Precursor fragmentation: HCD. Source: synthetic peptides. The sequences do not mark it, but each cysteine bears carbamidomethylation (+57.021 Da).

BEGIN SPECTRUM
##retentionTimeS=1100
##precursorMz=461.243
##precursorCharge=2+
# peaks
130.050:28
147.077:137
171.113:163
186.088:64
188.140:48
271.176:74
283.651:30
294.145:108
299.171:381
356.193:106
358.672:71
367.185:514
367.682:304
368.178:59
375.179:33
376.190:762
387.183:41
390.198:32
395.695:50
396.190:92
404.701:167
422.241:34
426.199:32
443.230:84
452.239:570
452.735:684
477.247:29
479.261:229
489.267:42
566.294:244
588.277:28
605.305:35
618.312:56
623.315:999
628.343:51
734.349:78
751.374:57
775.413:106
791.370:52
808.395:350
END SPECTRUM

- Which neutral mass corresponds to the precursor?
  That works out to 920.471 Da: (m/z − 1.00728) × 2.

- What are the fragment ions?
  130.05 is y1-17 | 147.08 is y1 | 171.11 is b2 | 186.09 is internal-GQ | 271.18 is a3 | 283.65 is y5^2 | 294.15 is y2 | 299.17 is b3 | 356.19 is b4 | 367.19 is y7-18^2 | 376.19 is y7^2 | 395.70 is y8-18^2 | 396.19 is y8-17^2 | 404.70 is y8^2 | 422.24 is y3 | 426.20 is b5-17 | 443.23 is b5 | 452.24 is precursor-18^2 | 452.74 is precursor-17^2 | 479.26 is y4 | 566.29 is y5 | 605.31 is y6-18 | 623.32 is y6 | 628.34 is b7 | 734.35 is y7-17 | 751.37 is y7 | 775.41 is b8 | 791.37 is y8-17 | 808.40 is y8

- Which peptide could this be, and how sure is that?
  LGQGSGKFQ [high]

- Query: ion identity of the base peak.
  m/z 623.315 corresponds to y6, i.e. the last 6 residues (GSGKFQ), charge 1+.